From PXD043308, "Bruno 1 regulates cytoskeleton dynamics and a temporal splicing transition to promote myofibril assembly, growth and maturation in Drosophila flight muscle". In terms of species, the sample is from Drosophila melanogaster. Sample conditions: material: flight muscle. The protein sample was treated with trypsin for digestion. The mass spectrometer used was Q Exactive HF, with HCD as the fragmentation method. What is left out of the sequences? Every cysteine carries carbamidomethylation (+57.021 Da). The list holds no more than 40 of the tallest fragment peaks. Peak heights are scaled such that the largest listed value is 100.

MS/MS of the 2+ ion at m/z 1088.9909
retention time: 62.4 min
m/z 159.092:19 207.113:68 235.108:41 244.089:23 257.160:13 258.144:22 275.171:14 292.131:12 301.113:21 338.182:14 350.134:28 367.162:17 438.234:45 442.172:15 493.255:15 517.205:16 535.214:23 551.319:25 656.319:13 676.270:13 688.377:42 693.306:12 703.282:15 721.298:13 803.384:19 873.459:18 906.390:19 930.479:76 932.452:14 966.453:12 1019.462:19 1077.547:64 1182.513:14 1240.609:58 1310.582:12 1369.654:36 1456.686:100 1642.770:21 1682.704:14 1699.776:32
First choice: SFDQGWSEYFGGQHLYQK (0.99)
Mods: none; Elemental formula: C101H133N25O30; Mass error: +1.0 ppm; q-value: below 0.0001
Fragment ions: 275.17 y2, 438.23 y3, 551.32 y4, 688.38 y5, 873.46 y7, 930.48 y8, 1077.55 y9, 1240.61 y10, 1369.65 y11, 1456.69 y12, 1642.77 y13, 1699.78 y14, 235.11 b2, 350.13 b3, 535.21 b5, 721.30 b6, 257.16 y2-H2O, 258.14 y2-NH3, 517.21 b5-H2O, 703.28 b6-H2O, 207.11 a2, 292.13 int(YQ), 301.11 int(DQG), 159.09 W immonium